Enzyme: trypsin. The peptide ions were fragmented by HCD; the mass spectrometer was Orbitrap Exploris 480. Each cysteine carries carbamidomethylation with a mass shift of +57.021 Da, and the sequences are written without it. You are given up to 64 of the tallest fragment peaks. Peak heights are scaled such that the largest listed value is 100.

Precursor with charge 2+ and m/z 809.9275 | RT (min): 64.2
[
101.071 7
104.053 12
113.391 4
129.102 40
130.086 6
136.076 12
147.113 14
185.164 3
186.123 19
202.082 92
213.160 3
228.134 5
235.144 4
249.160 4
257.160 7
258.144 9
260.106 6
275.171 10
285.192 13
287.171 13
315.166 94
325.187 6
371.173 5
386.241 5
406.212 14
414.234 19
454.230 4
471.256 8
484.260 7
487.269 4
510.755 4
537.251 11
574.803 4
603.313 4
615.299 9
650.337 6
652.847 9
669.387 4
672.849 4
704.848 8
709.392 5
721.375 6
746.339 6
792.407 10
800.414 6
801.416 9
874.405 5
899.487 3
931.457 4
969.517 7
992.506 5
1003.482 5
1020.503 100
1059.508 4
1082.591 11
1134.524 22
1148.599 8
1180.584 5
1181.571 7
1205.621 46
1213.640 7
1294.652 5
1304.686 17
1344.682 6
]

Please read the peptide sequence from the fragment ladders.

Precursor (2+) at m/z 809.9275: neutral mass 1617.840 Da.

Start at 19.018 (water plus a proton) and follow the y series from the C-terminus:
y1 147.113: +128.095 = K
y2 275.171: +128.058 = Q
y3 406.212: +131.041 = M
y4 537.251: +131.039 = M
y5 650.337: +113.086 = L/I
y6 721.375: +71.038 = A
y7 792.407: +71.032 = A
y9 1020.503: +228.096 = maybe D + L/I, or E + V, or M + P, or N + N; order not shown
y10 1148.599: +128.096 = K
y11 1205.621: +57.022 = G
y12 1304.686: +99.065 = V
How far from the last y ion to MH+? 314.16 = maybe K + W; order not shown

Series: b; read from: N-terminus; start: a proton (1.007):
b2 202.082: +201.075 = maybe N + S; order not shown
b3 315.166: +113.084 = L/I
b4 414.234: +99.068 = V
b5 471.256: +57.022 = G
b? 969.517: +498.261 = a gap that this step does not resolve
b? 1213.640: +244.123 = maybe F + P, or L/I + M; order not shown
b? 1344.682: +131.042 = M
What is left from the last b ion to MH+ less water: 256.16 = maybe K + Q; order not shown

What the steps support is <201.075>LVGK<228.096>AALMMQK; they leave the rest open. Read L as L or I.

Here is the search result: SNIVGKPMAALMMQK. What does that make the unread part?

- SN: calculated 201.075, observed 201.075
- PM: calculated 228.093, observed 228.096
The whole peptide comes to 1617.840 Da, against 1617.840 measured.

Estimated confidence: 0.99
Peak annotations: immonium Q at 101.071, immonium M at 104.053, y(1)-H2O at 129.102, y(1)-NH3 at 130.086, y(1) at 147.113, internal-IV-CO at 185.164, internal-GK at 186.123, b(2) at 202.082, internal-IV at 213.160, internal-NI at 228.134, y(2)-H2O at 257.160, y(2)-NH3 at 258.144, internal-MQ at 260.106, y(2) at 275.171, internal-VGK at 285.192, a(3) at 287.171, b(3) at 315.166, internal-PMAA at 371.173, a(4) at 386.241, y(3) at 406.212, b(4) at 414.234, b(5)-NH3 at 454.230, b(5) at 471.256, internal-PMAAL at 484.260, y(9)^2+ at 510.755, y(4) at 537.251, y(10)^2+ at 574.803, y(11)^2+ at 603.313, internal-PMAALM at 615.299, y(5) at 650.337, y(12)^2+ at 652.847, b(13)^2+ at 672.849, y(13)^2+ at 709.392, y(6) at 721.375, y(7) at 792.407, precursor-NH3^2+ at 801.416, b(10) at 969.517, y(9)-NH3 at 1003.482, y(9) at 1020.503, y(10) at 1148.599, y(11) at 1205.621, b(12) at 1213.640, y(12) at 1304.686, b(13) at 1344.682